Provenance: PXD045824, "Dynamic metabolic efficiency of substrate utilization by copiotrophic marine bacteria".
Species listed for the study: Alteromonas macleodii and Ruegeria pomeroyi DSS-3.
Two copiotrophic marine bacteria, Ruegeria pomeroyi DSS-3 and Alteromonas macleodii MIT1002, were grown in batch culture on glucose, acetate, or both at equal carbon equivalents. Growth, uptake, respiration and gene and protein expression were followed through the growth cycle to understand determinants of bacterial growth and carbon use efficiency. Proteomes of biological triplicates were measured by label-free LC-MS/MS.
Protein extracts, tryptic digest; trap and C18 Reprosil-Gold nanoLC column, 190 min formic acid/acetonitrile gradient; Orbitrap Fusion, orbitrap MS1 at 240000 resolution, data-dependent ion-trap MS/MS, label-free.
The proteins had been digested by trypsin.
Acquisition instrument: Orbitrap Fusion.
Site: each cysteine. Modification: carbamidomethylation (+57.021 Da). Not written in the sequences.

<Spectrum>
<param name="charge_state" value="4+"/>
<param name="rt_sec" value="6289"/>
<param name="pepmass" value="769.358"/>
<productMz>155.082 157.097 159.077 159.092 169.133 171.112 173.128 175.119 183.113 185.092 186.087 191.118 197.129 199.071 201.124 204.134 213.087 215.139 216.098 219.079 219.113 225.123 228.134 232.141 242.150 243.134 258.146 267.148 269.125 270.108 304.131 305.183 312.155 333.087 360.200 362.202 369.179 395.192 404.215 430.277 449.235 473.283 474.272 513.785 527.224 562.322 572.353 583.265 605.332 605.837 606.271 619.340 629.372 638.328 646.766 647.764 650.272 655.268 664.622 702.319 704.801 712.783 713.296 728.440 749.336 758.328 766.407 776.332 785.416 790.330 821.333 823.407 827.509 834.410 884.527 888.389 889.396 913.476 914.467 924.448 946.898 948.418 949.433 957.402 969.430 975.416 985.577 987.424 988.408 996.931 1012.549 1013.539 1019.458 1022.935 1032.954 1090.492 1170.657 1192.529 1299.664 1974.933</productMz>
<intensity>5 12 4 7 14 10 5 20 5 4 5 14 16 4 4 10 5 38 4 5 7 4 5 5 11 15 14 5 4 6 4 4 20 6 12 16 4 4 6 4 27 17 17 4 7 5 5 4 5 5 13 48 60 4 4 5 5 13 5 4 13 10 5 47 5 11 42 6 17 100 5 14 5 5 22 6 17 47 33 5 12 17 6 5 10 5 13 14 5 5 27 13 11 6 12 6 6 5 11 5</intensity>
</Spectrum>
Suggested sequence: GVM[Oxidation]PMHCSANHAVGNPVDTAVFFGLSGTGK - likely, 75% / GVMPM[Oxidation]HCSANHAVGNPVDTAVFFGLSGTGK - unlikely, 25%
Source protein: Phosphoenolpyruvate carboxykinase (ATP) (pckA, Q5LVJ2)
Ion assignments under the best match:
m/z 157.10: b2
m/z 204.13: y2
m/z 216.10: internal GTG
m/z 225.12: y5++
m/z 228.13: internal AVG
m/z 258.15: internal GLS
m/z 269.13: internal GNP
m/z 304.13: b3
m/z 305.18: y3
m/z 312.16: internal PVD
m/z 362.20: y4
m/z 449.24: y5
m/z 527.22: b15+++
m/z 562.32: y6
m/z 619.34: y7
m/z 655.27: b12++
m/z 664.62: b19+++
m/z 704.80: b13++
m/z 766.41: y8
m/z 790.33: b15++
m/z 888.39: b17++
m/z 913.48: y9
m/z 924.45: y27+++
m/z 987.42: b19-H2O++
m/z 1012.55: y10
m/z 1022.94: b20-H2O++
m/z 1299.66: y13
Probable co-eluting peptide: AFGCDVVETGVGQTGVVGVIQGR/3 at m/z 769.06, with y1 175.12, b2 219.11, y2 232.14, y3 360.20, y4 473.28, y5 572.35, y6 629.37, y7 728.44, y8 827.51, y9 884.53, y10 985.58, y12 1170.66, b12 1192.53